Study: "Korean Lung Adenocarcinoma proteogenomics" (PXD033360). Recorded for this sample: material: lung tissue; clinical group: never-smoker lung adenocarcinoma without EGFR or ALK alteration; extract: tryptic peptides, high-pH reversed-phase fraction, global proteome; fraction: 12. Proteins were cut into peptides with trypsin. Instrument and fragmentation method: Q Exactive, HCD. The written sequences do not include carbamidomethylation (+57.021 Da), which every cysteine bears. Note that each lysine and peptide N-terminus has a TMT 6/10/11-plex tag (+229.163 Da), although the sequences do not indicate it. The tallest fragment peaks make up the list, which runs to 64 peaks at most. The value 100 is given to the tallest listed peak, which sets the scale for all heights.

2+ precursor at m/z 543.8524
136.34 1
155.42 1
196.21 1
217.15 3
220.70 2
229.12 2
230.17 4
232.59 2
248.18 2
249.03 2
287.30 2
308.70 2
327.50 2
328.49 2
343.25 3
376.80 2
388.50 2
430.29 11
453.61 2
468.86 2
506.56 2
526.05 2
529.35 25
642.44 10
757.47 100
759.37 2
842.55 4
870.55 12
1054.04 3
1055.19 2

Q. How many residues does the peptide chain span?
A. Number of residues: 8.

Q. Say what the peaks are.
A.
217.15 y2
229.12 internal LD
230.17 cleaved tag
343.25 b1
430.29 b2
529.35 b3
642.44 b4
757.47 b5
842.55 a6
870.55 b6

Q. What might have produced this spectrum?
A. {"LSVLDLVV": "99%"}

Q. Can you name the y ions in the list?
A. y2.